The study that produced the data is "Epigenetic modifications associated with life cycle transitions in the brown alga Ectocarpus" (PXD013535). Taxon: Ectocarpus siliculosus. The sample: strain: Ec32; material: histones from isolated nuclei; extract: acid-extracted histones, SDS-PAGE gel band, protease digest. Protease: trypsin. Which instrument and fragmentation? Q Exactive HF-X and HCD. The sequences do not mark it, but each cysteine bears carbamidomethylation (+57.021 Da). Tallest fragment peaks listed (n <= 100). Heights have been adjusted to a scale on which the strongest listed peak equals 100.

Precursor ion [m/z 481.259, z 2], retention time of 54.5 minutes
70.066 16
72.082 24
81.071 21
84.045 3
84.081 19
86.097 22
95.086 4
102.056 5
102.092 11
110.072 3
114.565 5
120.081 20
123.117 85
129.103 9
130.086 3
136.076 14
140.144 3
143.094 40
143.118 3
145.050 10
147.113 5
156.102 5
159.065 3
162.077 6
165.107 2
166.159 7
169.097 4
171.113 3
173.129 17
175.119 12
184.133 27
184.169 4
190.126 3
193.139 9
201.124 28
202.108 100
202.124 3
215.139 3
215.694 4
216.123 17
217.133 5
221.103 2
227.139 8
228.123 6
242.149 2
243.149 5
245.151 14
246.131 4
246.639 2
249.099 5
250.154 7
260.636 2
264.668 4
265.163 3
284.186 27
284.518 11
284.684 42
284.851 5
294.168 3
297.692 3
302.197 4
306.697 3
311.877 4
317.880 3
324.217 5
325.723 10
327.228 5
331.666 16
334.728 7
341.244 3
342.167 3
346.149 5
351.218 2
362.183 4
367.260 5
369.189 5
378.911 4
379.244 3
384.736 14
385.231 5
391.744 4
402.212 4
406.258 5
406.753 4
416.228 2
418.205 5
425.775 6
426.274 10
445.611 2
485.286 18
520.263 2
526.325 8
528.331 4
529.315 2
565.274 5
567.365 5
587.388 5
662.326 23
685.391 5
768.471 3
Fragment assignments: 70.07 (Imm-P), 72.08 (Imm-V), 86.10 (Imm-L/I), 120.08 (Imm-F), 173.13 (a2), 175.12 (y1), 201.12 (b2), 331.67 (y6^2), 418.21 (y4), 565.27 (y5), 662.33 (y6)
Peptide: SLVPFAGDR
ID confidence: 98%
Modified residues: none
Intensity explained: 19%
Backbone bonds with an ion: 5 of 8
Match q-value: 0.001
Protein: Mannitol 1-phosphate dehydrogenase, partial (MPDH3, D7G793)
Location: 234-242
Observed mass: 960.503 Da
Order not fixed by the main ion series: S1-L2, A6-D8